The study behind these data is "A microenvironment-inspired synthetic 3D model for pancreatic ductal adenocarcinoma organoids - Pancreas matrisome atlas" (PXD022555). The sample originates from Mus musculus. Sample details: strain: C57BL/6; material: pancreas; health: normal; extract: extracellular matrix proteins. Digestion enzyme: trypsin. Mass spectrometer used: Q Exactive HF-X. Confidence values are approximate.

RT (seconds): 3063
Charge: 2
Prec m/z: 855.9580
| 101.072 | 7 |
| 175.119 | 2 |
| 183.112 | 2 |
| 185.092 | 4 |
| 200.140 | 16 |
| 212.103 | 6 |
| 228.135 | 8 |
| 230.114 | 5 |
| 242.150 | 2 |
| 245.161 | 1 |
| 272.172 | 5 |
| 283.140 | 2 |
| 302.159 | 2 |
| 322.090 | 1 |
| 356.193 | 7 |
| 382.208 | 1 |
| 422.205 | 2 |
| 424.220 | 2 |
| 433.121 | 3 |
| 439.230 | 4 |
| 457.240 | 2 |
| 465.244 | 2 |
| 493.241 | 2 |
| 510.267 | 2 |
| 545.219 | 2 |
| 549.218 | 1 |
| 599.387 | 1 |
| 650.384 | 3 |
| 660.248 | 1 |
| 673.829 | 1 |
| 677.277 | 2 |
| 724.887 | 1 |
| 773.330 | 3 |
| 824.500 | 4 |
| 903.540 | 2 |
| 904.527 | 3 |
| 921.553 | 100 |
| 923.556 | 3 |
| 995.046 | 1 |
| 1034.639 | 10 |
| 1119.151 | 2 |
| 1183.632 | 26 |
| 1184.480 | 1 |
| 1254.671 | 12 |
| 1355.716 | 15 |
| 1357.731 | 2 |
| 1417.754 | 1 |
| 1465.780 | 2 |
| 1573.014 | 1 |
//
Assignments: imm(Q) (101.072), y1+ (175.119), a2+ (200.140), int(QT-H2O) (212.103), b2+ (228.135), int(QT) (230.114), int(IQ) (242.150), y2+ (272.172), int(TAC(mmts)) (322.090), b3+ (356.193), int(PPAGT) (424.220), b4-H2O+ (439.230), b4+ (457.240), b5-H2O+ (510.267), y5+ (599.387), b6-NH3+ (660.248), b6+ (677.277), b7-NH3+ (773.330), y8+ (824.500), y9-H2O+ (903.540), y9-NH3+ (904.527), y9+ (921.553), y10+ (1034.639), y11+ (1183.632), y12+ (1254.671), y13+ (1355.716)
Proposed peptides:
  NIQTAC(mmts)LPPAGTILPR, near certain
Calculated monoisotopic mass: 1709.8957 Da | Error: +3.4 ppm | Intensity explained: 86% | Bond coverage: 10 of 15 | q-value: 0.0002 | Organism: Mus musculus